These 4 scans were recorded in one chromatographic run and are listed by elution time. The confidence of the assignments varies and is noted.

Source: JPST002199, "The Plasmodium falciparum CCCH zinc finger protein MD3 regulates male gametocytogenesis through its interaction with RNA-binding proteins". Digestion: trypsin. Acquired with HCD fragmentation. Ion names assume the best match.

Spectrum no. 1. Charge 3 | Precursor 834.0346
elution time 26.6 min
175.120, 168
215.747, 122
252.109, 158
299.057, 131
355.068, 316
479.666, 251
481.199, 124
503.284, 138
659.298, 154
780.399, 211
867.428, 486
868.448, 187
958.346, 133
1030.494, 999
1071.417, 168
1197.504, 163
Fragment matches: y1 (175.12) | b2 (252.11) | b8 2+ (479.67) | y7 (780.40) | y8 (867.43) | y9 (1030.49) | b9 (1071.42)
Putative IDs:
#1 NHC(+57.02)TGNNC(+57.02)IGNNIYSGGYNTLR as its M+1 isotope	strong, 90%
Bond coverage: 7 of 21
Order not fixed by the main ion series: N1-H2, C3-C8, G10-I13, G16-L21

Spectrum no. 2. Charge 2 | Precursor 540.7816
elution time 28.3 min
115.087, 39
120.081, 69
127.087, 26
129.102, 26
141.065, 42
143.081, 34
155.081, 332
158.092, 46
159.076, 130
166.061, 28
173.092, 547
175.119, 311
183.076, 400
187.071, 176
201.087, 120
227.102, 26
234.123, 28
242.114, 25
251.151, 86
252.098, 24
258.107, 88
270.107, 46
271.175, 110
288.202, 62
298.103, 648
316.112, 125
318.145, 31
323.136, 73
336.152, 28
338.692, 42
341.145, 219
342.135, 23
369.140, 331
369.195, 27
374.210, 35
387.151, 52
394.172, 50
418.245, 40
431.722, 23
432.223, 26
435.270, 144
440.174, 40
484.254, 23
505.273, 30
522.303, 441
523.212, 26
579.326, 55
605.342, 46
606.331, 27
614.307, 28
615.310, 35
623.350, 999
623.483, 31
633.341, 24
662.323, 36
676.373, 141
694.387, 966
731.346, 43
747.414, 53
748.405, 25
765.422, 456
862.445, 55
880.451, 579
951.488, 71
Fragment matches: AA-CO internal (115.09) | immonium F (120.08) | AA internal (143.08) | y1-NH3 (158.09) | AD-CO internal (159.08) | a2 (173.09) | y1 (175.12) | b2-H2O (183.08) | AD internal (187.07) | b2 (201.09) | ADA internal (258.11) | y2-NH3 (271.18) | y2 (288.20) | b3-H2O (298.10) | b3 (316.11) | TSF-H2O internal (318.15) | TSF internal (336.15) | y6-H2O 2+ (338.69) | b4-H2O (369.14) | y7-H2O 2+ (374.21) | b4 (387.15) | y3-NH3 (418.25) | y8-H2O 2+ (431.72) | y8-H2O 2+ isotope (432.22) | y3 (435.27) | b5-H2O (440.17) | y4-NH3 (505.27) | y4 (522.30) | y5-H2O (605.34) | y5 (623.35) | y6-H2O (676.37) | y6 (694.39) | y7-H2O (747.41) | y7-NH3 (748.41) | y7 (765.42) | y8-H2O (862.45) | y8 (880.45) | y9 (951.49)
Putative IDs:
#1 Q(+0.98)ADAATSFLR	strong, 90%
Bond coverage: 9 of 9
Order not fixed by the main ion series: none

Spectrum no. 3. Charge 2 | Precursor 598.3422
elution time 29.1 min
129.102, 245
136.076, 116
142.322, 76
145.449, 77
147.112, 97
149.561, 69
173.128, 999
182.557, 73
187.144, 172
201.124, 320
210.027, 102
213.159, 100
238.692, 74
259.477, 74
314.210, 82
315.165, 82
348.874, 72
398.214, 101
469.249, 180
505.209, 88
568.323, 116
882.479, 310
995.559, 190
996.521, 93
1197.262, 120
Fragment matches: y1-H2O (129.10) | y1 (147.11) | a2 (173.13) | b2 (201.12) | IV internal (213.16) | b3 (314.21) | ISN internal (315.17) | y3 (398.21) | y4 (469.25) | y5 (568.32) | y8 (882.48) | y9 (995.56)
Putative IDs:
#1 SIISNIVAHNK	very strong, 99%
Bond coverage: 6 of 10
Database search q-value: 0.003
Order not fixed by the main ion series: S1-I2, S4-I6, H9-N10

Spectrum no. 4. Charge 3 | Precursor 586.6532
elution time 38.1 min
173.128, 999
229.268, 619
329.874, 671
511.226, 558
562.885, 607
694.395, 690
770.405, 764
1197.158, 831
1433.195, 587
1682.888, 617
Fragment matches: no ion series assigned
Putative IDs: no reliable match